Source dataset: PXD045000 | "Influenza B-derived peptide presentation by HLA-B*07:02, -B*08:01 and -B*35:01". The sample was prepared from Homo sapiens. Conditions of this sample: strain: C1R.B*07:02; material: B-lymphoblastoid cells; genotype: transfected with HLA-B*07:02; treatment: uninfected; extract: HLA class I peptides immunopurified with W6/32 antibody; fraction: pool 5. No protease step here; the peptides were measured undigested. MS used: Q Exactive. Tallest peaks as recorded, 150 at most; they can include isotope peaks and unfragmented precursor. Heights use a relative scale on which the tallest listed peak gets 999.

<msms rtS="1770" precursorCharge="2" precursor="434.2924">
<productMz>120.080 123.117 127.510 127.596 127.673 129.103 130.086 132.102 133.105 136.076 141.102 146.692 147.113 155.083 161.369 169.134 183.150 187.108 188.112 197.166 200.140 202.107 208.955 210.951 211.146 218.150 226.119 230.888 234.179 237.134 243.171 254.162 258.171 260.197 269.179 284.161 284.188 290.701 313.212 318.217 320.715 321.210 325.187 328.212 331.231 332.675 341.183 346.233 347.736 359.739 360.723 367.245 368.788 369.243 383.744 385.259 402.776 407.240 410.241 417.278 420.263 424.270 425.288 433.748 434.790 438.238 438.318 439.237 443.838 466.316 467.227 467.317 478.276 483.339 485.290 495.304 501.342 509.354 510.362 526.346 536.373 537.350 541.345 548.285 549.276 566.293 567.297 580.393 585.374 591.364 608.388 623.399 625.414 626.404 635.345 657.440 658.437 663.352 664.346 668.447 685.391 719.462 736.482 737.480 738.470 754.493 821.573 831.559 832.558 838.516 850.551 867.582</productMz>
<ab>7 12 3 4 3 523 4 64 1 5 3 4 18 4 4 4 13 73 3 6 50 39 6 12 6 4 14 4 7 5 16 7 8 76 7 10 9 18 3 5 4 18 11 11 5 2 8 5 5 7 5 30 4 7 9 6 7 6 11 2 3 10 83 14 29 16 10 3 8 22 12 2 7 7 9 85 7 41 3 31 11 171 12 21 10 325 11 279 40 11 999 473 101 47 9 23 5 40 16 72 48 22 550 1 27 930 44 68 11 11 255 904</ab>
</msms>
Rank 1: LPRVAAKL (98%)
Modifications: none; Formula: C40H74N12O9; Precursor mass error: +0.1 ppm; Matched intensity: 68%; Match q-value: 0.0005; Protein: Electron transfer flavoprotein subunit alpha, mitochondrial (ETFA, P13804); Residues: 120-127
Annotation:
608.388,b6
754.493,y7
867.582,prec
736.482,b7
623.399,int PRVAAK
580.393,a6
537.350,b5
495.304,int PRVAA
425.288,prec-H2O++
260.197,y2
132.102,y1
200.140,int AK
509.354,a5
367.245,b3
657.440,y6
466.316,b4
719.462,b7-NH3
243.171,y2-NH3
183.150,a2
591.364,b6-NH3
438.318,a4
269.179,b5++
359.739,b7-H2O++
254.162,int PR
501.342,y5
211.146,b2
658.437,y6 isotope
331.231,y3
510.362,a5 isotope
467.317,b4 isotope
737.480,b7 isotope
133.105,y1 isotope